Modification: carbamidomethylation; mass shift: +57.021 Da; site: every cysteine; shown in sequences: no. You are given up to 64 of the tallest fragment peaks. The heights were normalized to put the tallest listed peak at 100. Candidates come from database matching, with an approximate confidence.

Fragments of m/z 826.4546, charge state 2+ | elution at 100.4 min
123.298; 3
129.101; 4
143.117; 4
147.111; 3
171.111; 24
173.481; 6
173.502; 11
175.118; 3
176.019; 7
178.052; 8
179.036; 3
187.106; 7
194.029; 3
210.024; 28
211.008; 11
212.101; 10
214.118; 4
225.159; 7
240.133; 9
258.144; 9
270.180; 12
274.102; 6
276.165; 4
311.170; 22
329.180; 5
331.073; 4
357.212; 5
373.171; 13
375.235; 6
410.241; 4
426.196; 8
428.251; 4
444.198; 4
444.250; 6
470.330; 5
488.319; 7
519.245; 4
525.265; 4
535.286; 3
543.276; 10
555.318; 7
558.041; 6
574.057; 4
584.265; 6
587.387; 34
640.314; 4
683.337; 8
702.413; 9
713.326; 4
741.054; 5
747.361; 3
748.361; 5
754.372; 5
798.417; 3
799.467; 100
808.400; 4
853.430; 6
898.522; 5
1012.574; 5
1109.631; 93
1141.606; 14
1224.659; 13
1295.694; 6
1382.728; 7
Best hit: VAVSADPNVPN[+0.9840]VIVTR
Conf.: 99%
Modified residues: deamidation on N11
Chemical formula: C72H122N20O24
Calculated mass: 1650.8941 Da
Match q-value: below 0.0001
From protein: Rho GDP-dissociation inhibitor 1 (Arhgdia, Q99PT1)
Residues: 59-74
Protein's organism: Mus musculus
Order not fixed by the main ion series: V1-A2
Annotation: a2+ = 143.117, b2+ = 171.111, y1+ = 175.118, internal VS = 187.106, internal PN = 212.101, internal NV = 214.118, internal AVS-H2O = 240.133, internal AVS = 258.144, b3+ = 270.180, internal SAD = 274.102, y2+ = 276.165, internal PNV = 311.170, internal AVSA = 329.180, b4+ = 357.212, internal VSAD = 373.171, y3+ = 375.235, b5-H2O+ = 410.241, internal DPNV = 426.196, b5+ = 428.251, y4+ = 488.319, b6-H2O+ = 525.265, b6+ = 543.276, y10++ = 555.318, y5+ = 587.387, y6+ = 702.413, b8+ = 754.372, y7+ = 799.467, b9+ = 853.430, y8+ = 898.522, y9+ = 1012.574, y10+ = 1109.631, y11+ = 1224.659, y12+ = 1295.694, y13+ = 1382.728

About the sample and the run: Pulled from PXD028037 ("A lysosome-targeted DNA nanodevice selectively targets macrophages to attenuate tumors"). Organism of origin: Mus musculus. Protease: trypsin. The instrument in this experiment was Orbitrap Fusion Lumos; ions were fragmented by HCD.